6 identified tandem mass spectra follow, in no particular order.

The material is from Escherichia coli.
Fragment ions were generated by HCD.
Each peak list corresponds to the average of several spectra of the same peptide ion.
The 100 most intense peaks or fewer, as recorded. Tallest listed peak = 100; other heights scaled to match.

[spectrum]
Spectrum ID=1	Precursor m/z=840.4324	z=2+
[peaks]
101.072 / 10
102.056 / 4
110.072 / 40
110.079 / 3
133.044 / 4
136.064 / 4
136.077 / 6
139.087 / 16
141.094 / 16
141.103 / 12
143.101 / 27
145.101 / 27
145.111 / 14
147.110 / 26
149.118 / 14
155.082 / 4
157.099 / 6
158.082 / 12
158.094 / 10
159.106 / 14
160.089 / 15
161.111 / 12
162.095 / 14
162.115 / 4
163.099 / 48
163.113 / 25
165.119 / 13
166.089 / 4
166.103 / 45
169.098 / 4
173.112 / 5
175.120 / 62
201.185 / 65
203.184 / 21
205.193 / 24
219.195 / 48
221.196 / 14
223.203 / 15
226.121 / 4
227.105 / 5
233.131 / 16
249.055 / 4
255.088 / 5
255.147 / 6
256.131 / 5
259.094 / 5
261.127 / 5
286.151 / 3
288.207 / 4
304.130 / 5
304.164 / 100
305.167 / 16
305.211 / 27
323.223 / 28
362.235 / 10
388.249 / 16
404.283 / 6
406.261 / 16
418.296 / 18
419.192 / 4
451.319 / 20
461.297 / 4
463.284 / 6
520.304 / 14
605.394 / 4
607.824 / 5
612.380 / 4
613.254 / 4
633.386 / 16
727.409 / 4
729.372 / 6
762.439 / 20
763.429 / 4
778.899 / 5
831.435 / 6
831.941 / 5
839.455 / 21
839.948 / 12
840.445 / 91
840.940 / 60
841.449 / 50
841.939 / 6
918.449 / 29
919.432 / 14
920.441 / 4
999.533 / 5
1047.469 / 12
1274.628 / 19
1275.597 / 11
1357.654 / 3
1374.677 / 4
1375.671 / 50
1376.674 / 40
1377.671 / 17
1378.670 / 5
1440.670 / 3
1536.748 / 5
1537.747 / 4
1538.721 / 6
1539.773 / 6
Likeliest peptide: [+304.2054]-TGGIEPASIMDER, near certain
Modified residues: an iTRAQ 8-plex tag on the N-terminus
Calculated mass: 1678.8503 Da
Backbone bonds with an ion: 8 of 12
Peak assignments:
- y1, 175.120
- y2, 304.164
- y3, 419.192
- y8, 918.449
- y9, 1047.469
- y12, 1274.628
- b1, 406.261
- b2, 463.284
- b3, 520.304
- b4, 633.386
- b5, 762.439
- y1-NH3, 158.094
- y2-H2O, 286.151
- b8-H2O, 999.533
- a4, 605.394
- prec-H2O²⁺, 831.435
- prec²⁺, 840.445
- internal PAS, 256.131
- imm E, 102.056
- whole tag, 305.211
- y2 M+1, 305.167
- prec-H2O²⁺ M+1, 831.941
- prec²⁺ M+1, 840.940
- prec²⁺ M+2, 841.449
- prec²⁺ M+3, 841.939

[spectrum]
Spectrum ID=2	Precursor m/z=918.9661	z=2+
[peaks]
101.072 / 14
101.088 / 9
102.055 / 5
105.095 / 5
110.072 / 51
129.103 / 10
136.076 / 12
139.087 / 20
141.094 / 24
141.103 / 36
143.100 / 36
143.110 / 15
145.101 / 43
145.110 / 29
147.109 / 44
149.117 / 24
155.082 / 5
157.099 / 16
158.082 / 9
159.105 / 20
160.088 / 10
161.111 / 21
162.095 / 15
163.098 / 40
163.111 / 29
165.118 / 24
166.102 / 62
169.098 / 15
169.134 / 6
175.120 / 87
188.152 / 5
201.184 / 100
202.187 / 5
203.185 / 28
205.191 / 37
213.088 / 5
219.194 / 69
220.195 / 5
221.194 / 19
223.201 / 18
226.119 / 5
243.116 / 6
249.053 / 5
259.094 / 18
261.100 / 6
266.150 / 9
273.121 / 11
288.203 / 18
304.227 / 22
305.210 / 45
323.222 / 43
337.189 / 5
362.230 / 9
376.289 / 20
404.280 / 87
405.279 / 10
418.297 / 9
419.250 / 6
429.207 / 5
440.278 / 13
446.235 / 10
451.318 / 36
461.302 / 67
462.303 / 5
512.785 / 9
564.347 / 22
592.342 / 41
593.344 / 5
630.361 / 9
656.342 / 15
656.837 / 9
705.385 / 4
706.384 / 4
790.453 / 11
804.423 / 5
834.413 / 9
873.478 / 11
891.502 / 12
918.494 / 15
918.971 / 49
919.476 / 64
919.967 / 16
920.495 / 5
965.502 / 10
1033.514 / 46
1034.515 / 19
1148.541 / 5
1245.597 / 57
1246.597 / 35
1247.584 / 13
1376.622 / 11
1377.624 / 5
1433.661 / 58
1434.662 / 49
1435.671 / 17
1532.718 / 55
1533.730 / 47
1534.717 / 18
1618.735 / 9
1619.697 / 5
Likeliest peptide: [+304.2054]-VGMPDC[+57.0215]SGVALGVDR, near certain
Modified residues: an iTRAQ 8-plex tag on the N-terminus and carbamidomethylation on C6
Calculated mass: 1835.9177 Da
Backbone bonds with an ion: 9 of 14
Peak assignments:
- y1, 175.120
- y4, 446.235
- y6, 630.361
- y9, 873.478
- y10, 1033.514
- y11, 1148.541
- y12, 1245.597
- y13, 1376.622
- y14, 1433.661
- b1, 404.280
- b2, 461.302
- b3, 592.342
- b5, 804.423
- y2-NH3, 273.121
- y4-NH3, 429.207
- a1, 376.289
- a3, 564.347
- prec²⁺, 918.971
- whole tag, 305.210
- b1 M+1, 405.279
- b2 M+1, 462.303
- b3 M+1, 593.344
- prec²⁺ M+1, 919.476
- prec²⁺ M+2, 919.967
- y10 M+1, 1034.515
- y12 M+1, 1246.597
- y12 M+2, 1247.584
- y13 M+1, 1377.624
- y14 M+1, 1434.662
- y14 M+2, 1435.671

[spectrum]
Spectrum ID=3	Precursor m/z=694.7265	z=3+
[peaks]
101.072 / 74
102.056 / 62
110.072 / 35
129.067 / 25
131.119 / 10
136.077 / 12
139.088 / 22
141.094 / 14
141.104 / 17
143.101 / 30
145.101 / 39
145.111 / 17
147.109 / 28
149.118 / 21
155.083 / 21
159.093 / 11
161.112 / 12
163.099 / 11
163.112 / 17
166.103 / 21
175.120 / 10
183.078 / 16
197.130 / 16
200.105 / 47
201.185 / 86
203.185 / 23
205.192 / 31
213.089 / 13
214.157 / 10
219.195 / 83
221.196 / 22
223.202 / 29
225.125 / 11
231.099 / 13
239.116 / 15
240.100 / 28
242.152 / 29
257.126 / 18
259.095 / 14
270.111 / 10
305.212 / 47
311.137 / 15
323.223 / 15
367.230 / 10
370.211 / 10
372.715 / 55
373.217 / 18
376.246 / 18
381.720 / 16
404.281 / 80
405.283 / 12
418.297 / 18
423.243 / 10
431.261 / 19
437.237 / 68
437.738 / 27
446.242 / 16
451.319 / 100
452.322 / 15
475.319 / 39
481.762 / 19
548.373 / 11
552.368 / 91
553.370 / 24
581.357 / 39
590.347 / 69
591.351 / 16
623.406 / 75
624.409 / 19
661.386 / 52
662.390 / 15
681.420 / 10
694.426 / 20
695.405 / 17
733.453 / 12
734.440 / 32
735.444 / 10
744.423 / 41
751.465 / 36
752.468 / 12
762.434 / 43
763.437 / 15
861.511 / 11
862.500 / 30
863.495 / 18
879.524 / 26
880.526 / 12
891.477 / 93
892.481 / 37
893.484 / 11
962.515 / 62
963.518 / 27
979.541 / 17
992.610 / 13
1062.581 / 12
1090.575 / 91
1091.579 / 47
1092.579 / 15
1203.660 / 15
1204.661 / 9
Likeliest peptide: [+304.2054]-VADATEAQIQQATK[+304.2054], near certain
Modified residues: an iTRAQ 8-plex tag on the N-terminus and an iTRAQ 8-plex tag on K14
Calculated mass: 2081.1578 Da
Backbone bonds with an ion: 13 of 13
Peak assignments:
- y1, 451.319
- y2, 552.368
- y3, 623.406
- y4, 751.465
- y5, 879.524
- y6, 992.610
- b1, 404.281
- b2, 475.319
- b3, 590.347
- b4, 661.386
- b5, 762.434
- b6, 891.477
- b7, 962.515
- b8, 1090.575
- b9, 1203.660
- y4-H2O, 733.453
- y4-NH3, 734.440
- y4-H2O²⁺, 367.230
- y5-H2O, 861.511
- y5-NH3, 862.500
- y5-H2O²⁺, 431.261
- b5-H2O, 744.423
- a8, 1062.581
- internal AQ, 200.105
- internal TE-H2O, 213.089
- internal QI-CO, 214.157
- internal TE, 231.099
- internal QI, 242.152
- internal QQ, 257.126
- internal QIQ, 370.211
- imm Q, 101.072
- imm E, 102.056
- whole tag, 305.212
- b1 M+1, 405.283
- y1 M+1, 452.322
- y2 M+1, 553.370
- b3 M+1, 591.351
- y3 M+1, 624.409
- b4 M+1, 662.390
- y4-NH3 M+1, 735.444
- y4 M+1, 752.468
- b5 M+1, 763.437
- y5-NH3 M+1, 863.495
- y5 M+1, 880.526
- b6 M+1, 892.481
- b6 M+2, 893.484
- b7 M+1, 963.518
- b8 M+1, 1091.579
- b8 M+2, 1092.579
- b9 M+1, 1204.661

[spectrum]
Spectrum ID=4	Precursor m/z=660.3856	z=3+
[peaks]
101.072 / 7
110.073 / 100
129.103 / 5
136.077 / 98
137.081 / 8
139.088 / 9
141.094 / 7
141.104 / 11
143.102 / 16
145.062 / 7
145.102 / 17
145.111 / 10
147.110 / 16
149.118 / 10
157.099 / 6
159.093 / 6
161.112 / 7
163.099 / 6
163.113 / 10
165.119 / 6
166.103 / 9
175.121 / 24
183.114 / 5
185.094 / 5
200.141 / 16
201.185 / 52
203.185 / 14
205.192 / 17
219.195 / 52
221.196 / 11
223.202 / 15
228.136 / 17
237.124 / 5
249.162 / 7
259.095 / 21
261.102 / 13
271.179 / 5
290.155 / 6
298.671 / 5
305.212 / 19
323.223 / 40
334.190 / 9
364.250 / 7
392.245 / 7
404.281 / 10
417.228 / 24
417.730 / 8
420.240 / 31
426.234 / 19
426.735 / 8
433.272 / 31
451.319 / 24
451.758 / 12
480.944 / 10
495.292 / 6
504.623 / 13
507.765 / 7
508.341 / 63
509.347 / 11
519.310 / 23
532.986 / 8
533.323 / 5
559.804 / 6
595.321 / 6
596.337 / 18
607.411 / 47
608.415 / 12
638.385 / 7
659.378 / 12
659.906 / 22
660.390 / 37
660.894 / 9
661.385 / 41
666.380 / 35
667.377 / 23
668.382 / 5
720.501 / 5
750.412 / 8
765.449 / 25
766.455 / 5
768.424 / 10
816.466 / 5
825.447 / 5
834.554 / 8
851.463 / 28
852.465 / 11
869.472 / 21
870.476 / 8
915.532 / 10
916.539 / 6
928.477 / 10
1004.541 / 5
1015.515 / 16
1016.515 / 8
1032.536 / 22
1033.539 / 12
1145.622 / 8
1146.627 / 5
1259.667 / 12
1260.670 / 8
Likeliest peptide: [+304.2054]-QYATTYINIVGK[+304.2054], near certain
Modified residues: an iTRAQ 8-plex tag on the N-terminus and an iTRAQ 8-plex tag on K12
Calculated mass: 1978.1349 Da
Backbone bonds with an ion: 10 of 11
Peak assignments:
- y1, 451.319
- y2, 508.341
- y3, 607.411
- y4, 720.501
- b1, 433.272
- b2, 596.337
- b4, 768.424
- b5, 869.472
- b6, 1032.536
- b7, 1145.622
- b8, 1259.667
- b4-H2O, 750.412
- b5-H2O, 851.463
- b6-NH3, 1015.515
- a6, 1004.541
- prec³⁺, 660.390
- imm Q, 101.072
- imm Y, 136.077
- whole tag, 305.212
- imm Y M+1, 137.081
- y2 M+1, 509.347
- y3 M+1, 608.415
- b5-H2O M+1, 852.465
- b5 M+1, 870.476
- b6-NH3 M+1, 1016.515
- b6 M+1, 1033.539
- b7 M+1, 1146.627
- b8 M+1, 1260.670

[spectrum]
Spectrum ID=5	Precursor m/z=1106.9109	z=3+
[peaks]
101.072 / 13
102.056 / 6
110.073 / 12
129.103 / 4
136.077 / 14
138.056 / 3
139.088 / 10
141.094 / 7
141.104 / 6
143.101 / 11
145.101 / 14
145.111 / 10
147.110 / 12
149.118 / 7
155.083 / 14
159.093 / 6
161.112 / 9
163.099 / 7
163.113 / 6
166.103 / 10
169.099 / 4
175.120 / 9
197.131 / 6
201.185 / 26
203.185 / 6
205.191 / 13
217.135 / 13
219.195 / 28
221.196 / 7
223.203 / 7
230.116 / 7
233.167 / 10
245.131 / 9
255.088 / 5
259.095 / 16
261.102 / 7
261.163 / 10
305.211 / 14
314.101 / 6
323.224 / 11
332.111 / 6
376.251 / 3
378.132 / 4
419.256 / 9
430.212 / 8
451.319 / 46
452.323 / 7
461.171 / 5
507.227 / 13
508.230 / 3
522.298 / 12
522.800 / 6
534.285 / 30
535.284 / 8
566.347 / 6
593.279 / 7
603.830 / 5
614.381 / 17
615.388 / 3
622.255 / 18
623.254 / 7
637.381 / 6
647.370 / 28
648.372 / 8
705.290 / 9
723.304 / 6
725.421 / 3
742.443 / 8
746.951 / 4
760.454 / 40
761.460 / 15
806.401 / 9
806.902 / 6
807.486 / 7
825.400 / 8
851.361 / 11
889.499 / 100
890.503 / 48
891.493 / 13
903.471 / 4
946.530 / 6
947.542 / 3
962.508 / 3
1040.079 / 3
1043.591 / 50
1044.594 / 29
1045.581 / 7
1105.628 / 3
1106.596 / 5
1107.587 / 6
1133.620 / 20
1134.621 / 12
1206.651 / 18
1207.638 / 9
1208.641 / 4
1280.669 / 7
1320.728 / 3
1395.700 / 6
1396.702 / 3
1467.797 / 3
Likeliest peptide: [+304.2054]-NDLIEPFFDDTQIFIYPGFQYK[+304.2054], near certain
Modified residues: an iTRAQ 8-plex tag on the N-terminus and an iTRAQ 8-plex tag on K22
Calculated mass: 3317.7110 Da
Backbone bonds with an ion: 14 of 21
Peak assignments:
- y1, 451.319
- y2, 614.381
- y3, 742.443
- y5, 946.530
- y6, 1043.591
- y6²⁺, 522.298
- y7, 1206.651
- y7²⁺, 603.830
- y13²⁺, 962.508
- b1, 419.256
- b2, 534.285
- b3, 647.370
- b4, 760.454
- b5, 889.499
- b7, 1133.620
- b8, 1280.669
- b9, 1395.700
- y3-NH3, 725.421
- a7, 1105.628
- internal PG, 155.083
- internal PF-CO, 217.135
- internal TQ, 230.116
- internal IF-CO, 233.167
- internal PF, 245.131
- internal IF, 261.163
- internal DDT-H2O, 314.101
- internal DDT, 332.111
- internal FDD, 378.132
- internal PGFQ, 430.212
- internal PFFD, 507.227
- internal PGFQY, 593.279
- internal PFFDD, 622.255
- internal PFFDDT, 723.304
- imm Q, 101.072
- imm E, 102.056
- imm Y, 136.077
- whole tag, 305.211
- y1 M+1, 452.323
- internal PFFD M+1, 508.230
- y6²⁺ M+1, 522.800
- b2 M+1, 535.284
- y2 M+1, 615.388
- internal PFFDD M+1, 623.254
- b3 M+1, 648.372
- b4 M+1, 761.460
- b5 M+1, 890.503
- b5 M+2, 891.493
- y5 M+1, 947.542
- y6 M+1, 1044.594
- y6 M+2, 1045.581
- b7 M+1, 1134.621
- y7 M+1, 1207.638
- y7 M+2, 1208.641
- b9 M+1, 1396.702

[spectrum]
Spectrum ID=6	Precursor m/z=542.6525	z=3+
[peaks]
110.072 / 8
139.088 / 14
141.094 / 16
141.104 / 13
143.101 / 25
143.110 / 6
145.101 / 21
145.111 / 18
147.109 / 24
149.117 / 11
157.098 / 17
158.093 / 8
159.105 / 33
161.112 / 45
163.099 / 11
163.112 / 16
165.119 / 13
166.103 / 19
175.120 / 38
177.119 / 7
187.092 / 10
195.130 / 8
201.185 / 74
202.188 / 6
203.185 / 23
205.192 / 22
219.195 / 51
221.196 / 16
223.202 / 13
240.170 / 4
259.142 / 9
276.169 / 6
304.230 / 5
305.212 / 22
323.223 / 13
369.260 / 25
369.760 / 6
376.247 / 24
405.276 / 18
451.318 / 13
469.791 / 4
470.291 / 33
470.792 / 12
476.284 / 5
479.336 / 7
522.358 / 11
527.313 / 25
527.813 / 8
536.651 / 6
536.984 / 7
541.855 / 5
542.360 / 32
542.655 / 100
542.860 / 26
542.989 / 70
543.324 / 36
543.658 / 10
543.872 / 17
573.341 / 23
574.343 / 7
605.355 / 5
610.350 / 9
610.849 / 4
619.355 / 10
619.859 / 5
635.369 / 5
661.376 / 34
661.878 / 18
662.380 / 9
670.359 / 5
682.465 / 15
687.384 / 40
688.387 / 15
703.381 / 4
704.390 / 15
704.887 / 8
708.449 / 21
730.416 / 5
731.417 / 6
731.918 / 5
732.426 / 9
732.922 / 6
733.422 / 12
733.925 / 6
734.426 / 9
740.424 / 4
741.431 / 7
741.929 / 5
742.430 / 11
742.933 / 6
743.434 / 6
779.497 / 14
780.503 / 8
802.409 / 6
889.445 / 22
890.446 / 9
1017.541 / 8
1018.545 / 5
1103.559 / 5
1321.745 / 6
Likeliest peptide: [+304.2054]-K[+304.2054]SDNPSITR, near certain
Modified residues: an iTRAQ 8-plex tag on the N-terminus and an iTRAQ 8-plex tag on K1
Calculated mass: 1624.9358 Da
Backbone bonds with an ion: 8 of 8
Peak assignments:
- y1, 175.120
- y2, 276.169
- y3²⁺, 195.130
- y4, 476.284
- y5, 573.341
- y6, 687.384
- y7, 802.409
- y8, 889.445
- b1²⁺, 369.260
- b3²⁺, 470.291
- b4²⁺, 527.313
- b6²⁺, 619.355
- y1-NH3, 158.093
- y2-NH3, 259.142
- y6-NH3, 670.359
- b6-H2O²⁺, 610.350
- prec-H2O³⁺, 536.651
- prec-NH3³⁺, 536.984
- prec³⁺, 542.655
- whole tag, 305.212
- b1²⁺ M+1, 369.760
- b3²⁺ M+1, 470.792
- b4²⁺ M+1, 527.813
- prec³⁺ M+1, 542.989
- prec³⁺ M+2, 543.324
- prec³⁺ M+3, 543.658
- y5 M+1, 574.343
- b6-H2O²⁺ M+1, 610.849
- b6²⁺ M+1, 619.859
- y6 M+1, 688.387
- y8 M+1, 890.446